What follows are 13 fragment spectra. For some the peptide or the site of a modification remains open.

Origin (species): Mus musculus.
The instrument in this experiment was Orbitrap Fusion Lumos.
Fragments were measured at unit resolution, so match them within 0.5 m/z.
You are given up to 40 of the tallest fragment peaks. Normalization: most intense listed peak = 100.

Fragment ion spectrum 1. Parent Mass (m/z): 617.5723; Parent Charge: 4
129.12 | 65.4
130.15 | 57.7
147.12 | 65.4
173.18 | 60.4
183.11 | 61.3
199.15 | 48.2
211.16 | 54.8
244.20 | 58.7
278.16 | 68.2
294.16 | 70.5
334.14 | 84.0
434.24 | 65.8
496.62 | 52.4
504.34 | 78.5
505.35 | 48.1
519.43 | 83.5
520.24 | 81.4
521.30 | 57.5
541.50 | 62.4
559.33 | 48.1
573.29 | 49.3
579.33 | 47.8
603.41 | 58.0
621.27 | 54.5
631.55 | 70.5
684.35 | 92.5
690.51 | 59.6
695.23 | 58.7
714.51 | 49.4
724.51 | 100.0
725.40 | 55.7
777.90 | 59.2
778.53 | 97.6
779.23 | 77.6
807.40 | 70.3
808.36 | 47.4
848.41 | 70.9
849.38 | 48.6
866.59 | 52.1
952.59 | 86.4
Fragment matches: none made
Best candidate: no reliable match

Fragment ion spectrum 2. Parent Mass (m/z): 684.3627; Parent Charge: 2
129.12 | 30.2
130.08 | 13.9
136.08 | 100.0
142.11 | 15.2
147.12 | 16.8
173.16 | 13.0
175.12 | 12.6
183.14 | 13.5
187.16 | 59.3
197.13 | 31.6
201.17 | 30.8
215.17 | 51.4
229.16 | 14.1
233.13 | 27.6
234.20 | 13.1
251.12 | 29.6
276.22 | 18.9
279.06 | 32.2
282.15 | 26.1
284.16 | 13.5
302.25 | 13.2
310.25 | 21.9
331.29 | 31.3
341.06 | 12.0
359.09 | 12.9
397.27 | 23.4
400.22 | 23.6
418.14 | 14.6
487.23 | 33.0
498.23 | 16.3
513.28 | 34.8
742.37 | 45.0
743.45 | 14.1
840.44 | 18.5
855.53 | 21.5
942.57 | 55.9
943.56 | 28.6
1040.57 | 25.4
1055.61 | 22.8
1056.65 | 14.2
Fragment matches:
mz,ion
129.12,y1-H2O
147.12,y1
187.16,a2
197.13,b2-H2O
215.17,b2
234.20,y2
310.25,b3-H2O
331.29,y3
397.27,b4-H2O
400.22,y4-H3PO4
498.23,y4
513.28,y5-H3PO4
742.37,y7-H3PO4
743.45,y7-H3PO4 iso1
840.44,y7
855.53,y8-H3PO4
942.57,y9-H3PO4
943.56,y9-H3PO4 iso1
1040.57,y9
1055.61,y10-H3PO4
1056.65,y10-H3PO4 iso1
Best candidate: LTISLTQLS[+79.9663]PSK (confidence 95%)

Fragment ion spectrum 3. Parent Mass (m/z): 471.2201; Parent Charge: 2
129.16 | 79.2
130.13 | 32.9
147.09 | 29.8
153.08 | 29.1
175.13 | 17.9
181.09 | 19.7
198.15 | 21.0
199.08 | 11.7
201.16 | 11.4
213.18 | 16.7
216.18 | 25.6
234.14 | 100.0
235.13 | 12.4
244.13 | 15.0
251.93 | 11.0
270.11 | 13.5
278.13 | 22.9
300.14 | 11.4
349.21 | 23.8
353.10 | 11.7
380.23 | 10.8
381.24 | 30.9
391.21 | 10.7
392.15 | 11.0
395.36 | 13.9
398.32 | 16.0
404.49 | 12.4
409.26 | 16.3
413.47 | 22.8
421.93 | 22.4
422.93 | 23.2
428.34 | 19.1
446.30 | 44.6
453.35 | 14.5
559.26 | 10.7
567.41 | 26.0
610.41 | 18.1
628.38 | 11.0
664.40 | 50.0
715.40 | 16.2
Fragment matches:
mz,ion
129.16,y1-H2O
147.09,y1
198.15,b2-H2O
216.18,b2
300.14,y3-NH3
446.30,y4
559.26,y5
628.38,y6-H3PO4
664.40,b6-H2O
715.40,y7-H3PO4
Best candidate: QSS[+79.9663]LEGLK (confidence 95%)

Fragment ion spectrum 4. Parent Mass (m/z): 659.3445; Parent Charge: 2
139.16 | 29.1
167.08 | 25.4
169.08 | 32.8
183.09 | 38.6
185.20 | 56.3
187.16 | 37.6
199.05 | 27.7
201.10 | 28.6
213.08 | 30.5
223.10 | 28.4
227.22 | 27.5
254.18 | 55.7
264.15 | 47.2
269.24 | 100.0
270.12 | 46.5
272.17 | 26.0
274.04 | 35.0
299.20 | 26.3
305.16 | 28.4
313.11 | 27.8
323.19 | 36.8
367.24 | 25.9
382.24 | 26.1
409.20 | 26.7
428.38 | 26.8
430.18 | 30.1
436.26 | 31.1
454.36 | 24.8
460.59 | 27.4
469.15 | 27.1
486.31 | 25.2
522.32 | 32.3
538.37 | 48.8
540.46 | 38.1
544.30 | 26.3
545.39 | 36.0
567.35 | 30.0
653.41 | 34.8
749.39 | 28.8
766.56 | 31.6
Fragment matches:
mz,ion
167.08,b2-H2O
185.20,b2
254.18,b3-H2O
269.24,y2
272.17,b3
382.24,y3
454.36,b5-H3PO4
540.46,y5
567.35,b6-H3PO4 or y10++
653.41,y6
766.56,y7
Best candidate: SPSS[+79.9663]LLIASLHL (confidence 55%) / S[+79.9663]PSSLLIASLHL (confidence 30%) / SPS[+79.9663]SLLIASLHL (confidence 10%)

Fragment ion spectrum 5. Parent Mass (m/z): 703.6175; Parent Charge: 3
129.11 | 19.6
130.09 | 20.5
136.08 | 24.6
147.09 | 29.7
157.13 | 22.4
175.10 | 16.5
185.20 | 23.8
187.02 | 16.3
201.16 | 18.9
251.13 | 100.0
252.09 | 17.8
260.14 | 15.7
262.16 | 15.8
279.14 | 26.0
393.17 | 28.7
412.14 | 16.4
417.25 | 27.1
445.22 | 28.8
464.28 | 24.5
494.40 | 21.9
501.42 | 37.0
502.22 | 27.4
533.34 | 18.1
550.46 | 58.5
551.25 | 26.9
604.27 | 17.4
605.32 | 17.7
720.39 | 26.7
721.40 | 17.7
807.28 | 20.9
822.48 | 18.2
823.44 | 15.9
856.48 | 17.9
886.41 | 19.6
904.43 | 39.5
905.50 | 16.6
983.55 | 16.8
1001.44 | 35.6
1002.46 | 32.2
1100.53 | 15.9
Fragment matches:
mz,ion
129.11,y1-H2O
130.09,y1-NH3
136.08,imm Y
147.09,y1
251.13,a2
262.16,y2
279.14,b2
393.17,b3
464.28,b4
501.42,y9-H3PO4++
550.46,y9++
604.27,b6-H2O
605.32,b6-NH3
720.39,y6-H3PO4
807.28,y7-H3PO4
904.43,y8-H3PO4
905.50,y8-H3PO4 iso1
1001.44,y9-H3PO4
Best candidate: DYNASASTISPPSS[+79.9663]MEEDK (confidence 85%) / DYNASASTISPPS[+79.9663]SMEEDK (confidence 15%)

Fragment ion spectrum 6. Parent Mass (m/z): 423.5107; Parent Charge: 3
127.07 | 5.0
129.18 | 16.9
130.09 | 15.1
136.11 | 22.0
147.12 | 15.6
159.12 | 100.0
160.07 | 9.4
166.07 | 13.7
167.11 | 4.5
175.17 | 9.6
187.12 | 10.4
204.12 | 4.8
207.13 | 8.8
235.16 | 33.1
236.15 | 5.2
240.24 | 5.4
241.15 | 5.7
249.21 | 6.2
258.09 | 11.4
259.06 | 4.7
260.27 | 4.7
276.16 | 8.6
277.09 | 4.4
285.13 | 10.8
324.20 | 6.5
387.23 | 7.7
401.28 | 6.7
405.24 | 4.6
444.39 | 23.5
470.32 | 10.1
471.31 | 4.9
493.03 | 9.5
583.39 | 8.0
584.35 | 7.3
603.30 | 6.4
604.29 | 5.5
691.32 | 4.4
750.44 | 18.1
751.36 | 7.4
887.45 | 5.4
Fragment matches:
mz,ion
129.18,y1-H2O
147.12,y1
159.12,a2
187.12,b2
258.09,y2-H2O
276.16,y2
285.13,b5++
387.23,y3-H2O
405.24,y3
444.39,y7-H3PO4++
493.03,y7++ or y8-H3PO4++
603.30,y5-H3PO4
750.44,y6-H3PO4
751.36,y6-H3PO4 iso1
887.45,y7-H3PO4
Best candidate: SVPHFS[+79.9663]EEEK (confidence 95%)

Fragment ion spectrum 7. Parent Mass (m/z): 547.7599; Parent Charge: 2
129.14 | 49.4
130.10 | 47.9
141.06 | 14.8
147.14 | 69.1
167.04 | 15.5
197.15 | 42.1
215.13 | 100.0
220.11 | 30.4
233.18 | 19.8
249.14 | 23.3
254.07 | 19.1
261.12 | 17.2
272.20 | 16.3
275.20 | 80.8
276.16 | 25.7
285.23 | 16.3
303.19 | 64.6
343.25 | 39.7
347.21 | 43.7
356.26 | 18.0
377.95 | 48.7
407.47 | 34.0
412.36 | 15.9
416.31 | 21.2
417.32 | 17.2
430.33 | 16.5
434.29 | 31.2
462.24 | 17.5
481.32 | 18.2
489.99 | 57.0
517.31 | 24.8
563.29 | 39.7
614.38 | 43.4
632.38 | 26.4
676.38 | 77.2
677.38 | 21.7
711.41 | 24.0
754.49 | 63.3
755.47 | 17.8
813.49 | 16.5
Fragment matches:
mz,ion
129.14,y1-H2O
147.14,y1
215.13,a2
343.25,y3
377.95,y8-H3PO4++
412.36,y4-H2O
430.33,y4
434.29,y9-H3PO4++
481.32,b4
517.31,y5
614.38,y6
754.49,y8-H3PO4
755.47,y8-H3PO4 iso1
Best candidate: EIAS[+79.9663]PSSPVK (confidence 98%)

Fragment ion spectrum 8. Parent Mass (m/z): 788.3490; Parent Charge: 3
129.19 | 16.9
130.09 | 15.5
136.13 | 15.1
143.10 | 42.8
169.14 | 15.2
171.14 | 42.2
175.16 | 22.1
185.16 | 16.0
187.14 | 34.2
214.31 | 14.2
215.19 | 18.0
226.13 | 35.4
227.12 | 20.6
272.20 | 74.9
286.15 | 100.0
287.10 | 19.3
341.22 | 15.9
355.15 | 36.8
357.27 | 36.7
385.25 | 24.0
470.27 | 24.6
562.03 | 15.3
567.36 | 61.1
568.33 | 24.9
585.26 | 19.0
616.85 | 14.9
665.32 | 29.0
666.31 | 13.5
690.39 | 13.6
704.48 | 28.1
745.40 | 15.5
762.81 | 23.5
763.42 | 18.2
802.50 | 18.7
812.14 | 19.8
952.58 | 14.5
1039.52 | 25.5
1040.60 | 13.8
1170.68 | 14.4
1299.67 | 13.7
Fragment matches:
mz,ion
143.10,a2
171.14,b2
175.16,y1
272.20,y2
286.15,b3
341.22,y3-H3PO4
357.27,a4
385.25,b4
470.27,y4-H3PO4
567.36,y5-H3PO4
665.32,y5
666.31,y5 iso1
690.39,y11-H2O++
704.48,y6-H3PO4
762.81,y13-H3PO4++ or y12++
802.50,y6
812.14,y13++
952.58,y8-H3PO4
1039.52,y9-H3PO4 or y18++
1299.67,y11-H3PO4
Best candidate: GLDVLGGEPQEMSTFHPES[+79.9663]PR (confidence 99%)

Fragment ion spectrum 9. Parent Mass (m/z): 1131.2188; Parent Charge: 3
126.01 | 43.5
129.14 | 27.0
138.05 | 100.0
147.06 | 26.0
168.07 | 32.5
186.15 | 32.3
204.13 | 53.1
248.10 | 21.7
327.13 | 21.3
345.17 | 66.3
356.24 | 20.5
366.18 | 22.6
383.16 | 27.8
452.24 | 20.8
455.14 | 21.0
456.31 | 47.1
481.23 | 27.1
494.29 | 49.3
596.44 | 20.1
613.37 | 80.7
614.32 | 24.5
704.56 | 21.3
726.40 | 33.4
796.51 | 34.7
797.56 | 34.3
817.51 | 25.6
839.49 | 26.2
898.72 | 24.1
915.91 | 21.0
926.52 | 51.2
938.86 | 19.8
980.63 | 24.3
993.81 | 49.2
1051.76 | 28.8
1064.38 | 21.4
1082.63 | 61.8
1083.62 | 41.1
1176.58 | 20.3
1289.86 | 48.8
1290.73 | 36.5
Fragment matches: none made
Best candidate: not identified

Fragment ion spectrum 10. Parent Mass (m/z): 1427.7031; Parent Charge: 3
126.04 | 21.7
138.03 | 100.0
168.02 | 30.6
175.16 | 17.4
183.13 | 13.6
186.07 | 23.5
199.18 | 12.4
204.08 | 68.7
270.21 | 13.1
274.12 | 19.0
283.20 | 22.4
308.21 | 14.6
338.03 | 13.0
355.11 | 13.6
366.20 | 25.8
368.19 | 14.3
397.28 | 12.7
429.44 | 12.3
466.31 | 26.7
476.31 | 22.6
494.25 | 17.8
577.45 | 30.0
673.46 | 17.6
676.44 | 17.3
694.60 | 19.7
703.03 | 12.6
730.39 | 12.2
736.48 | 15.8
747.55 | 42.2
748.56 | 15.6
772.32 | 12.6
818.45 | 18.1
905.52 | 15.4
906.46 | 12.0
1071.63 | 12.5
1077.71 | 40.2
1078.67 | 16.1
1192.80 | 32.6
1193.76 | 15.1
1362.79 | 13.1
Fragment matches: none made
Best candidate: none found

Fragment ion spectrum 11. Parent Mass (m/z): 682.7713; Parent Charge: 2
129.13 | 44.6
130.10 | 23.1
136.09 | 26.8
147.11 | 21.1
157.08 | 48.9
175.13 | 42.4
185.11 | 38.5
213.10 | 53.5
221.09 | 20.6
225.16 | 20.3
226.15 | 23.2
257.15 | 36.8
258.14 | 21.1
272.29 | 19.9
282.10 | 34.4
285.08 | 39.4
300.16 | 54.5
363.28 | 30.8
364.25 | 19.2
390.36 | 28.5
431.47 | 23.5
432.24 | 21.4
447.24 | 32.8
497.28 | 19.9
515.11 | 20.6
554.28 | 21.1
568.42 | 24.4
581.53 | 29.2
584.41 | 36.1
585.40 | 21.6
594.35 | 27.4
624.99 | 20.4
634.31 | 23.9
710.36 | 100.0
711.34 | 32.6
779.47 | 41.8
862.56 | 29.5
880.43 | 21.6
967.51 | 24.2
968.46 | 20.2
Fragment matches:
mz,ion
136.09,imm Y
157.08,a2
175.13,y1
185.11,b2
272.29,a3
282.10,b3-H2O
300.16,b3
363.28,y3
390.36,y7-H3PO4++
710.36,y6
711.34,y6 iso1
779.47,y7-H3PO4
880.43,y8-H3PO4
967.51,y9-H3PO4
Best candidate: SPDSTS[+79.9663]PSYSTR (confidence 95%)

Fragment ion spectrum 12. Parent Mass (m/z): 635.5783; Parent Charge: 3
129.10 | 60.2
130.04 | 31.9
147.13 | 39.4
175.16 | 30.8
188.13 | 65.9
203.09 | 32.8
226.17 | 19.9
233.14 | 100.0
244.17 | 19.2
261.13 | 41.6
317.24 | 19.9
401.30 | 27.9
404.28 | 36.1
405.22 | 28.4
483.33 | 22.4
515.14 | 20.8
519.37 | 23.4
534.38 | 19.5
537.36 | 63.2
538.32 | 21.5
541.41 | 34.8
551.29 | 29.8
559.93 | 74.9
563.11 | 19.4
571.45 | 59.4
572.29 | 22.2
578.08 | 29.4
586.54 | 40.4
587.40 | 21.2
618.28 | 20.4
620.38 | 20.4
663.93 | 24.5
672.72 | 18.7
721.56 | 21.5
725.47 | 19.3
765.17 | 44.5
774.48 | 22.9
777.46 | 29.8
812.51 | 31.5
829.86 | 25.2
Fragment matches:
mz,ion
129.10,y1-H2O
147.13,y1
233.14,a2
261.13,b2
317.24,y3
404.28,y4
541.41,y5
725.47,y7-H3PO4
774.48,b15-H3PO4++
Best candidate: MESDSDSDKSS[+79.9663]DHSGLK (confidence 60%) / MESDSDSDKS[+79.9663]SDHSGLK (confidence 25%) / MESDSDS[+79.9663]DKSSDHSGLK (confidence 5%)

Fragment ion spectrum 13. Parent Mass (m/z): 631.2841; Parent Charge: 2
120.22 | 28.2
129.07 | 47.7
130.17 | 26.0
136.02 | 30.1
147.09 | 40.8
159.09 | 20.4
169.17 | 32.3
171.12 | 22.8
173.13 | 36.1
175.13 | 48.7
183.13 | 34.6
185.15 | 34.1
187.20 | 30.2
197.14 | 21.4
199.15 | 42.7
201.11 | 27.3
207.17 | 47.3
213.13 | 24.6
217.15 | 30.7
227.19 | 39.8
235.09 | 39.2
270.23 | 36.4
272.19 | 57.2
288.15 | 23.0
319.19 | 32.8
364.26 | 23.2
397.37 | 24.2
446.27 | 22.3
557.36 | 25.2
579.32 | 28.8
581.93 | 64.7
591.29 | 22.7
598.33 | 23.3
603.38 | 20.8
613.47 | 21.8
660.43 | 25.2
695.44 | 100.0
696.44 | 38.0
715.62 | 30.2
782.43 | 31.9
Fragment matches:
mz,ion
175.13,y1
207.17,a2
217.15,b2-H2O
235.09,b2
272.19,y2
364.26,b3-H2O
397.37,y7++
581.93,prec-H3PO4++
591.29,y5-H2O
598.33,y6-H3PO4
695.44,y7-H3PO4
782.43,y8-H3PO4
Best candidate: FSFSPSAVS[+79.9663]PR (confidence 95%)